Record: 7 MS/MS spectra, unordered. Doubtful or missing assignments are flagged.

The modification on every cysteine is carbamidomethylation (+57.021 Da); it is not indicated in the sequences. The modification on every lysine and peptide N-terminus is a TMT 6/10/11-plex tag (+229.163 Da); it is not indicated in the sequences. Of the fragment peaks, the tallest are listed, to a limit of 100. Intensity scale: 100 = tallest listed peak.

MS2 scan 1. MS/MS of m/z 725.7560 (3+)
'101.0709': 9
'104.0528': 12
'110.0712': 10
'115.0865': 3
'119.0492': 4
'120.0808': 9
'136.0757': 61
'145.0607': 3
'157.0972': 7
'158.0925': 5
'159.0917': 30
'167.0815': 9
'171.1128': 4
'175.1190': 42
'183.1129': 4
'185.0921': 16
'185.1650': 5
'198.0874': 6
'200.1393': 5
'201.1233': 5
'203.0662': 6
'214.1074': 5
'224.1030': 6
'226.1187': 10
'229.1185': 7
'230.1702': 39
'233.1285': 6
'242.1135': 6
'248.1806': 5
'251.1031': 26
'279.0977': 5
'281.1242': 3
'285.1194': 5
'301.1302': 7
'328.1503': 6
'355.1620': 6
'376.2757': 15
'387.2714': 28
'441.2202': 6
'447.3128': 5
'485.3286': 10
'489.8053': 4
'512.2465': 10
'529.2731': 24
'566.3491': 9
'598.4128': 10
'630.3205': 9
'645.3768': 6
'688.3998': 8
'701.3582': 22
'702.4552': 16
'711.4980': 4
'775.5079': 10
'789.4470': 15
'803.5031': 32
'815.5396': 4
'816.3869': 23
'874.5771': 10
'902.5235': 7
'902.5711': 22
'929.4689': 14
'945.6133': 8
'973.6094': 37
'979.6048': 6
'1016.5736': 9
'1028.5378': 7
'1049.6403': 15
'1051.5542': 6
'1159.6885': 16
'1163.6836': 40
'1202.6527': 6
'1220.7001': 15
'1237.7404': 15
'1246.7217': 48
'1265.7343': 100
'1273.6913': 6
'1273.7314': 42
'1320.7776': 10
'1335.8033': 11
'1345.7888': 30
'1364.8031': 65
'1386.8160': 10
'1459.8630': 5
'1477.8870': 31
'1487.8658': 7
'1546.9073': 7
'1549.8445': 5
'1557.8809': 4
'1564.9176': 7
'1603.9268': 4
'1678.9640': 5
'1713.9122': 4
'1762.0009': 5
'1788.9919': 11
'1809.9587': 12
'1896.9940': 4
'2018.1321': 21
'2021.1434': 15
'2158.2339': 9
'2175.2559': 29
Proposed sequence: SKEVAWNLTSVDLVR
Estimated probability: 99%
Next best: none found
Organism: Homo sapiens | Precursor neutral mass: 2174.246 Da | Order not fixed by the main ion series: S1-E3, S10-D12, L13-V14
Interpreted peaks:
  158.0925 y1-NH3+
  159.0917 imm W
  175.1190 y1+
  230.1702 tag ion
  387.2714 y3+
  688.3998 y6+
  775.5079 a3+
  789.4470 y7+
  803.5031 b3+
  874.5771 a4+
  902.5235 y8+
  902.5711 b4+
  945.6133 a5+
  973.6094 b5+
  1016.5736 y9+
  1159.6885 b6+
  1202.6527 y10+
  1273.6913 y11+
  1273.7314 b7+
  1386.8160 b8+
  1459.8630 a9+
  1487.8658 b9+
  1557.8809 b10-NH3+
  1788.9919 b12+
  2175.2559 precursor+

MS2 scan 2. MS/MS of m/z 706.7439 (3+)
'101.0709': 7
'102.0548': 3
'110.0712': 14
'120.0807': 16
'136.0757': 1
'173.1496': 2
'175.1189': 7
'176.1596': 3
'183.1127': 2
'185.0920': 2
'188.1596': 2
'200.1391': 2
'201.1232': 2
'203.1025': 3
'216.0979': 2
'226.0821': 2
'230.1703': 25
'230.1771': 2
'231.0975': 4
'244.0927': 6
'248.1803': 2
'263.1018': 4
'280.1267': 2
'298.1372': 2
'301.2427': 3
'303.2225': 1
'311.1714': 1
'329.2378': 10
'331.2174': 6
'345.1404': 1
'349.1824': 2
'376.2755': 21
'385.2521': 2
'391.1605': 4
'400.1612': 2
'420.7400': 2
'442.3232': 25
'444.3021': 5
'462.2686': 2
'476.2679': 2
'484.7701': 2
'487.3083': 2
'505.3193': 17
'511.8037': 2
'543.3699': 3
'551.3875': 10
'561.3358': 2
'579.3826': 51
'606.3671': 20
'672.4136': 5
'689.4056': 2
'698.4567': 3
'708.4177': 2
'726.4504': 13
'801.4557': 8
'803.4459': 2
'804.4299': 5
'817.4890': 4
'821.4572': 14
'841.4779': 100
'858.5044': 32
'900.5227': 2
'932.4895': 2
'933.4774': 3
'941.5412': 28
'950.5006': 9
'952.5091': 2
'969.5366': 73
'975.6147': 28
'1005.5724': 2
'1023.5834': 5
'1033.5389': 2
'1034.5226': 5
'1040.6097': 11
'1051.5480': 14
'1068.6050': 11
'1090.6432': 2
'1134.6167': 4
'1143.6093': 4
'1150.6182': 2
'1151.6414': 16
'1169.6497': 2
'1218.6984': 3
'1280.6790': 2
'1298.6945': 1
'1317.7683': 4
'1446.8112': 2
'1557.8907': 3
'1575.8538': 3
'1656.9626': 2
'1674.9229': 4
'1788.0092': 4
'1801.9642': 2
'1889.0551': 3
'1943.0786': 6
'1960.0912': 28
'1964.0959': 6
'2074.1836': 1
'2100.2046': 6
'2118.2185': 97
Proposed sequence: TIVEEVQDGKVISSR
Estimated probability: 90%
Next best: none found
Organism: Homo sapiens | Precursor neutral mass: 2117.210 Da | Order not fixed by the main ion series: G9-K10
Interpreted peaks:
  101.0709 imm Q
  102.0548 imm E
  175.1189 y1+
  230.1703 tag ion
  303.2225 a1+
  331.2174 b1+
  349.1824 y3+
  444.3021 b2+
  462.2686 y4+
  543.3699 b3+
  561.3358 y5+
  672.4136 b4+
  801.4557 b5+
  900.5227 b6+
  975.6147 y7+
  1090.6432 y8+
  1143.6093 b8+
  1218.6984 y9+
  1317.7683 y10+
  1446.8112 y11+
  1557.8907 b10+
  1575.8538 y12+
  1656.9626 b11+
  1674.9229 y13+
  1788.0092 y14+
  2118.2185 precursor+

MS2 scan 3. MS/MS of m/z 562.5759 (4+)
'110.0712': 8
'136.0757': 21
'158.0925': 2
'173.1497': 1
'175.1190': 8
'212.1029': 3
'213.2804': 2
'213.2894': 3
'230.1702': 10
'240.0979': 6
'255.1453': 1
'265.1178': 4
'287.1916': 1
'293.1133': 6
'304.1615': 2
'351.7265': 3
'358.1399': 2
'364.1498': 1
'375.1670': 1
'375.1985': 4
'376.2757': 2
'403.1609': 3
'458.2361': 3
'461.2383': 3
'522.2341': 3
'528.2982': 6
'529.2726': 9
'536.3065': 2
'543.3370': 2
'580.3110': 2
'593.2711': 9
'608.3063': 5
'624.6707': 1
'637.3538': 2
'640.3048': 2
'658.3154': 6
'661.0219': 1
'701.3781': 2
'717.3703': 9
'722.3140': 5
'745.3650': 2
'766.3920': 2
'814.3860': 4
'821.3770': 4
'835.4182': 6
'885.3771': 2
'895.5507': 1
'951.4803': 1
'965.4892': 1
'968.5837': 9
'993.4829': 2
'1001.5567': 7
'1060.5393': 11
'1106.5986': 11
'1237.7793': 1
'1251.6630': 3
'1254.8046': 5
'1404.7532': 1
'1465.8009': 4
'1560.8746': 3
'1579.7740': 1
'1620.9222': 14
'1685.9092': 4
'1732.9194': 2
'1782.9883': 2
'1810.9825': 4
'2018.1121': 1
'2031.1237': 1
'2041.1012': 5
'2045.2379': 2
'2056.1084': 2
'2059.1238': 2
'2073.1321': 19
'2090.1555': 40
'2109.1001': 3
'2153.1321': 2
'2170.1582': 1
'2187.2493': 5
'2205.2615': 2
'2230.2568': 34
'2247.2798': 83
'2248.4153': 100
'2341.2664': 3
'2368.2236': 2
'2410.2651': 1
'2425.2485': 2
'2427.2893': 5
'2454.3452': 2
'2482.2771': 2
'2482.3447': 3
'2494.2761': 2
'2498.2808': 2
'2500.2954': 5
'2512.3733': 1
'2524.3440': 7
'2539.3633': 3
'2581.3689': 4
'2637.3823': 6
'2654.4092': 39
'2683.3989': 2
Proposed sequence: GREEYEGPNKKPR
Estimated probability: 90%
Next best: none found
Organism: Homo sapiens | Precursor neutral mass: 2246.274 Da | Order not fixed by the main ion series: R2-E4, Y5-E6, G7-P12
Interpreted peaks:
  136.0757 imm Y
  158.0925 y1-NH3+
  175.1190 y1+
  230.1702 tag ion
  255.1453 y2-NH3+
  287.1916 b1+
  701.3781 b4+
  965.4892 a6+
  993.4829 b6+
  1237.7793 y7-NH3+
  1254.8046 y7+
  2247.2798 precursor+

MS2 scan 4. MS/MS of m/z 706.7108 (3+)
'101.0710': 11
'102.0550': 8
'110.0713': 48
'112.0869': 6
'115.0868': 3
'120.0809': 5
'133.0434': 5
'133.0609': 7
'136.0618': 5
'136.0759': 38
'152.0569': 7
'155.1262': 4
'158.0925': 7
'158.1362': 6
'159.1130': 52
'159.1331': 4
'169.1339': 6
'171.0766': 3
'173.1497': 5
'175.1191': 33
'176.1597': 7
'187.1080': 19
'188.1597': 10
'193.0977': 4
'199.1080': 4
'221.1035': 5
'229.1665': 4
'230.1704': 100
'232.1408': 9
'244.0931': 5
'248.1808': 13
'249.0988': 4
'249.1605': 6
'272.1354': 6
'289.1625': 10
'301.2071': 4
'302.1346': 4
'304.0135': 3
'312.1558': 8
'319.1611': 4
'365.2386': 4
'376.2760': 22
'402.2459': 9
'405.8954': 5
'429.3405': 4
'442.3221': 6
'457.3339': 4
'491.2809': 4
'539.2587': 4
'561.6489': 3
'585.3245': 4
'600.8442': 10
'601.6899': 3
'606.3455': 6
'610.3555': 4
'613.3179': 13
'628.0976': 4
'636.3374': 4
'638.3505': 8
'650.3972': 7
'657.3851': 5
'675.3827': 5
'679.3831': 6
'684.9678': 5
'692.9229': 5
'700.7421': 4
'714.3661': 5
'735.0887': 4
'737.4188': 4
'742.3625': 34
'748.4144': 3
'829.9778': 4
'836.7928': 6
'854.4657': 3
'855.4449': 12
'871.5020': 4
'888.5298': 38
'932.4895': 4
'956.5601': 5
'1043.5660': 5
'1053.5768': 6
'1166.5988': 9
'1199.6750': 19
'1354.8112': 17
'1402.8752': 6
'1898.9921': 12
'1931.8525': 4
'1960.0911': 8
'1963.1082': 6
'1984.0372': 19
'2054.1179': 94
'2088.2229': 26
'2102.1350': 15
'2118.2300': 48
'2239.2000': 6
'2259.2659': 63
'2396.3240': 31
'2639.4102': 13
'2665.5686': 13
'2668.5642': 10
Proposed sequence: YGYEIPVDM[Oxidation]LCKR
Estimated probability: 90%
Next best: none found
Organism: Homo sapiens | Precursor neutral mass: 2117.111 Da | Order not fixed by the main ion series: Y1-Y3, P6-D8, M9-K12
Interpreted peaks:
  102.0550 imm E
  112.0869 imm R-NH3
  133.0434 imm C(cam)
  136.0759 imm Y
  158.0925 y1-NH3+
  175.1191 y1+
  230.1704 tag ion
  365.2386 a1+
  585.3245 a3+
  613.3179 b3+
  675.3827 y3-NH3+
  714.3661 a4+
  742.3625 b4+
  855.4449 b5+
  888.5298 y5-CH4SO+
  1166.5988 b8+
  1199.6750 y8-CH4SO+

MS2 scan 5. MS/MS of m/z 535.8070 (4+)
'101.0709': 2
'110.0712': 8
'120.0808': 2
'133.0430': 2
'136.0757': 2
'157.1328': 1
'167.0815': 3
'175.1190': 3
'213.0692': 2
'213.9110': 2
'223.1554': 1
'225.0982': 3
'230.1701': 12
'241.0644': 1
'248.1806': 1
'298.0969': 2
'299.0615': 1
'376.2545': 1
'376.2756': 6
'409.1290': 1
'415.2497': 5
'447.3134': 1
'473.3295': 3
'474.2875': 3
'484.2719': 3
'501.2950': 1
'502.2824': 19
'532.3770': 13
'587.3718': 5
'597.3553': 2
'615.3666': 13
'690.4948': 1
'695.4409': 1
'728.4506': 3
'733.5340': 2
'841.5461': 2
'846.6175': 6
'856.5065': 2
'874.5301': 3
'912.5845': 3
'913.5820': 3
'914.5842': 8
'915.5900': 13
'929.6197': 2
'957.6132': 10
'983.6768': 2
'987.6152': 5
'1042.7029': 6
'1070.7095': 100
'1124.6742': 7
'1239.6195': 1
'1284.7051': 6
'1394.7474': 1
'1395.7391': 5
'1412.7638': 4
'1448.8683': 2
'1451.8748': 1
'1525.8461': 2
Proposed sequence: GGASIIQCHILNDKR
Estimated probability: 99%
Next best: none found
Organism: Homo sapiens | Precursor neutral mass: 2139.199 Da | Order not fixed by the main ion series: G1-A3, L11-D13
Interpreted peaks:
  101.0709 imm Q
  110.0712 imm H
  133.0430 imm C(cam)
  175.1190 y1+
  230.1701 tag ion
  415.2497 b3+
  474.2875 a4+
  484.2719 b4-H2O+
  502.2824 b4+
  532.3770 y2+
  587.3718 a5+
  597.3553 b5-H2O+
  615.3666 b5+
  728.4506 b6+
  856.5065 b7+
  874.5301 y5+
  987.6152 y6+
  1124.6742 y7+
  1284.7051 y8+
  1394.7474 y9-H2O+
  1395.7391 y9-NH3+
  1412.7638 y9+
  1525.8461 y10+

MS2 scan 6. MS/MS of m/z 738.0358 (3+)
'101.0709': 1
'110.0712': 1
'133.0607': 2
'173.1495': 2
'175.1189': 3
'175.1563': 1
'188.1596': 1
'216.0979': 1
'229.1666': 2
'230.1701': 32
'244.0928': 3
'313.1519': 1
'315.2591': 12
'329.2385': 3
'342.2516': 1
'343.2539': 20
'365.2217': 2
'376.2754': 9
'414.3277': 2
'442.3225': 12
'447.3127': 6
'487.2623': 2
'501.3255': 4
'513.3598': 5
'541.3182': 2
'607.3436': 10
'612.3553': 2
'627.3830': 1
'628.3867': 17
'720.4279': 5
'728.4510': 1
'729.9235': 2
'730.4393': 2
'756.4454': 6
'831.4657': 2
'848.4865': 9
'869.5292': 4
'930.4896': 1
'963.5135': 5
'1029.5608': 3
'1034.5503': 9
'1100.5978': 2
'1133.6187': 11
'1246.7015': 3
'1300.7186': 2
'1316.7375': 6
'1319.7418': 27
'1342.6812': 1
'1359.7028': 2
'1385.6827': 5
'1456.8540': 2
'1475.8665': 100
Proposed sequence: VPDASQDDGPAVERPSTEL
Estimated probability: 60%
Next best: none found
Precursor neutral mass: 2211.086 Da
Interpreted peaks:
  101.0709 imm Q
  230.1701 tag ion
  329.2385 b1+
  541.3182 b3+
  612.3553 b4+
  930.4896 y8+

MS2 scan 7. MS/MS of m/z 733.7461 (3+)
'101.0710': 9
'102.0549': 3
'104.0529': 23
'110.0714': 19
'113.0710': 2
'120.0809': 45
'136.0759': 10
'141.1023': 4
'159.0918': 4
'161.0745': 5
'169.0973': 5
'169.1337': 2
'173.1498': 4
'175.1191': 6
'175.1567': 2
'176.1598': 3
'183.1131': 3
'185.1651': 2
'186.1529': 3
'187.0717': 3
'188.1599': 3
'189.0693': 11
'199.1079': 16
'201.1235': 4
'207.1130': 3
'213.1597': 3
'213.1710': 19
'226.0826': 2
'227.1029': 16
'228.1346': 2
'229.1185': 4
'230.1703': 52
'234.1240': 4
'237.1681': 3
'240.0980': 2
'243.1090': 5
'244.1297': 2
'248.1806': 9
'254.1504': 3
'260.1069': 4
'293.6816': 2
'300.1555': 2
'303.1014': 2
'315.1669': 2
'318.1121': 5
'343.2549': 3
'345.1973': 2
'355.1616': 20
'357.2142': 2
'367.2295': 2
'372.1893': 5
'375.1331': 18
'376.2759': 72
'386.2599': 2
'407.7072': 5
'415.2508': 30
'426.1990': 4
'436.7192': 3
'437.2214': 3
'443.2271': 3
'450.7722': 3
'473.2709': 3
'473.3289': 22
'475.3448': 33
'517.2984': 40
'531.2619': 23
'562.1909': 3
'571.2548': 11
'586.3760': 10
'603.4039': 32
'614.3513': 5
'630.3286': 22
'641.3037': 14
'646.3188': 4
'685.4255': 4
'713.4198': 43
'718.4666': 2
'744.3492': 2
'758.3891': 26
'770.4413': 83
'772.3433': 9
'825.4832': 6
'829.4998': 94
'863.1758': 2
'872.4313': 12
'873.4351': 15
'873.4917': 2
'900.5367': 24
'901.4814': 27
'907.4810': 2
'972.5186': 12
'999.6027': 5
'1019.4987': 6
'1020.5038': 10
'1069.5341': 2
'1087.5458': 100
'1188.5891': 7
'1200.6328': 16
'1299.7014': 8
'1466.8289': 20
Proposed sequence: WTPVGMADLVAPEQVK
Estimated probability: 99%
Next best: none found
Organism: Homo sapiens | Precursor neutral mass: 2198.216 Da | Order not fixed by the main ion series: W1-T2, P12-E13
Interpreted peaks:
  101.0710 imm Q
  102.0549 imm E
  104.0529 imm M
  141.1023 internal-AP-CO
  159.0918 imm W
  161.0745 internal-GM-CO
  169.0973 internal-AP
  185.1651 internal-LV-CO
  187.0717 internal-AD
  189.0693 internal-GM
  199.1079 internal-TP
  201.1235 internal-DL-CO
  213.1597 internal-LV
  227.1029 internal-PE
  228.1346 internal-QV
  229.1185 internal-DL
  230.1703 tag ion
  254.1504 internal-PVG
  260.1069 internal-GMA
  300.1555 internal-ADL
  318.1121 internal-MAD
  355.1616 internal-PEQ
  375.1331 internal-GMAD
  376.2759 y1+
  415.2508 y5++
  426.1990 internal-APEQ
  450.7722 y6++
  475.3448 y2+
  517.2984 b2+
  571.2548 internal-PVGMAD
  586.3760 y3-NH3+
  603.4039 y3+
  614.3513 b3+
  685.4255 a4+
  713.4198 b4+
  770.4413 b5+
  829.4998 y5+
  873.4917 a6+
  900.5367 y6+
  901.4814 b6+
  972.5186 b7+
  999.6027 y7+
  1069.5341 b8-H2O+
  1087.5458 b8+
  1200.6328 b9+
  1299.7014 b10+

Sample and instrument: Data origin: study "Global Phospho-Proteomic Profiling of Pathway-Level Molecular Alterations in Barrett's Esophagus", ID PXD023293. The material is from Homo sapiens. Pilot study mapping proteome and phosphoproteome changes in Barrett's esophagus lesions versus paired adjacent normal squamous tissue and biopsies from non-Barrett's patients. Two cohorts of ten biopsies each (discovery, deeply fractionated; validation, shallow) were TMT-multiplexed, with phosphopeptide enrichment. Proteolytic enzyme: trypsin. Instrument for these spectra: Q Exactive HF-X. These are deconvoluted peaks, so an ion of higher charge, the precursor included, can appear at its 1+ m/z.